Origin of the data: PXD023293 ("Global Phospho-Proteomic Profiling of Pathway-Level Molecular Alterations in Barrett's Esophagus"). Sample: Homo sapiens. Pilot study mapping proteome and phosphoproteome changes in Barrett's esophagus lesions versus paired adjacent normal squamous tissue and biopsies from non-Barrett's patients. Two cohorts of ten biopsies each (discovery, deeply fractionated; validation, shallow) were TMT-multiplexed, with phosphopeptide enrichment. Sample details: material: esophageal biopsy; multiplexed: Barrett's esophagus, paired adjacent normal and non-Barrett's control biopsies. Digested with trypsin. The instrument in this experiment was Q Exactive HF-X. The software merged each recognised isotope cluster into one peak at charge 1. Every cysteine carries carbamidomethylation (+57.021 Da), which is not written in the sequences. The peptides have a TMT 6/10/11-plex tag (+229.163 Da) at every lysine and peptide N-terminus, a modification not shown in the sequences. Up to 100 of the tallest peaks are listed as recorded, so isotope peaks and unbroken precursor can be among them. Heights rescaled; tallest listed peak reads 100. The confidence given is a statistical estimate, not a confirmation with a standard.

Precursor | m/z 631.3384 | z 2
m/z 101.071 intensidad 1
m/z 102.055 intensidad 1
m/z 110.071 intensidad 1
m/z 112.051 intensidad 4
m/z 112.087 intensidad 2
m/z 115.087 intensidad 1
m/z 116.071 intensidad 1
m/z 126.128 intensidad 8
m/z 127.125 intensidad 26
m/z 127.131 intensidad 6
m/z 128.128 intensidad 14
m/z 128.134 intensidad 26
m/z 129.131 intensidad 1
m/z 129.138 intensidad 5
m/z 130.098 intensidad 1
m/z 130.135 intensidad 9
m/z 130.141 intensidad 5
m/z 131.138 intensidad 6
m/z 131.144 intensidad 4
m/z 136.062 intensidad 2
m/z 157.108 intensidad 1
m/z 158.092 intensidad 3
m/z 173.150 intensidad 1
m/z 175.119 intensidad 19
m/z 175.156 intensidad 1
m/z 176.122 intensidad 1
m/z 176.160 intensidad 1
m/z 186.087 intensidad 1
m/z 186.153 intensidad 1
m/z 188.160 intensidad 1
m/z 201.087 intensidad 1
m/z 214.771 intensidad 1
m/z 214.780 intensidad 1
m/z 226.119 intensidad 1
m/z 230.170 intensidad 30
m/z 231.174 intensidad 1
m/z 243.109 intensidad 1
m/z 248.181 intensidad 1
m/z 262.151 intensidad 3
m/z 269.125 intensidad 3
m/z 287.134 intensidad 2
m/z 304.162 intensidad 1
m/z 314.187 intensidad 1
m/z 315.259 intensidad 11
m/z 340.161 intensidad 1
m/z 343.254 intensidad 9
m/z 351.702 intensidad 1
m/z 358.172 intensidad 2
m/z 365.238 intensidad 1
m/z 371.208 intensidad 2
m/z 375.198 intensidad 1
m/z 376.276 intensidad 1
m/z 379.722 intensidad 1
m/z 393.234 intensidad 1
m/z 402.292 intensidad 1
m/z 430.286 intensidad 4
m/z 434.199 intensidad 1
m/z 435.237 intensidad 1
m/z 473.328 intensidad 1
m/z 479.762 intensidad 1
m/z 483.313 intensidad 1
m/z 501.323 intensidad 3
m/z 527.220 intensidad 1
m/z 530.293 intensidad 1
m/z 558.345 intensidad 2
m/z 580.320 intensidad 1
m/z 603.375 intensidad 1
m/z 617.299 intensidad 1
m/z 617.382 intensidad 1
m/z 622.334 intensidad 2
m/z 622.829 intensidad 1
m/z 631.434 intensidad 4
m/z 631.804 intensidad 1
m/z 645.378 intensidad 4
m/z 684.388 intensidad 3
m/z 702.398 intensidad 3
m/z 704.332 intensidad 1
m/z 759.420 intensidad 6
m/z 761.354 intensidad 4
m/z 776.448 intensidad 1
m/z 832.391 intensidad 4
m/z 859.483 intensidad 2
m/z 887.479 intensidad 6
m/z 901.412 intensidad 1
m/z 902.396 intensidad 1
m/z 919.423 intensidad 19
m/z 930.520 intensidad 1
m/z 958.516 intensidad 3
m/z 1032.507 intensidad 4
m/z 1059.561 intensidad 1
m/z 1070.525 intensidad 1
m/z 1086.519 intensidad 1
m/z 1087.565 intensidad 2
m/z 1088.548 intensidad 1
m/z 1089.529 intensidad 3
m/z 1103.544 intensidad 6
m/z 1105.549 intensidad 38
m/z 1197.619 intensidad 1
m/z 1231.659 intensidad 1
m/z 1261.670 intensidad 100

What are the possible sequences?
- ISAGSGGQAER, probability 99%

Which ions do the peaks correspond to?
y1+ at 175.119, y2+ at 304.162, y3+ at 375.198, y6+ at 617.299, y7+ at 704.332, y8+ at 761.354, y9+ at 832.391, y10+ at 919.423, b1+ at 343.254, b2+ at 430.286, b3+ at 501.323, b4+ at 558.345, b5+ at 645.378, b6+ at 702.398, b7+ at 759.420, b8+ at 887.479, b9+ at 958.516, b10+ at 1087.565, y1-H2O+ at 157.108, y1-NH3+ at 158.092, y2-NH3+ at 287.134, y3-NH3+ at 358.172, y10-H2O+ at 901.412, y10-NH3+ at 902.396, b3-H2O+ at 483.313, b6-H2O+ at 684.388, b10-NH3+ at 1070.525, a1+ at 315.259, a2+ at 402.292, a3+ at 473.328, a5+ at 617.382, a8+ at 859.483, a9+ at 930.520, a10+ at 1059.561, p-H2O++ at 622.334, p+ at 1261.670, internal-GGQ at 243.109, immonium Q at 101.071, immonium E at 102.055, immonium R-NH3 at 112.087, whole tag at 230.170, reporter at 126.128, reporter at 127.125, reporter at 127.131, reporter at 128.128, reporter at 128.134, reporter at 129.131, reporter at 129.138, reporter at 130.135, reporter at 130.141, reporter at 131.138, reporter at 131.144, y1+ 13C at 176.122, whole tag 13C at 231.174

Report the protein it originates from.
Apolipoprotein L3 (APOL3, O95236), residues 314 to 324.

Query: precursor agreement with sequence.
The m/z should be 631.3385 in theory, so the error is -0.2 ppm.

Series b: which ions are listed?
b1, b2, b3, b4, b5, b6, b7, b8, b9 and b10.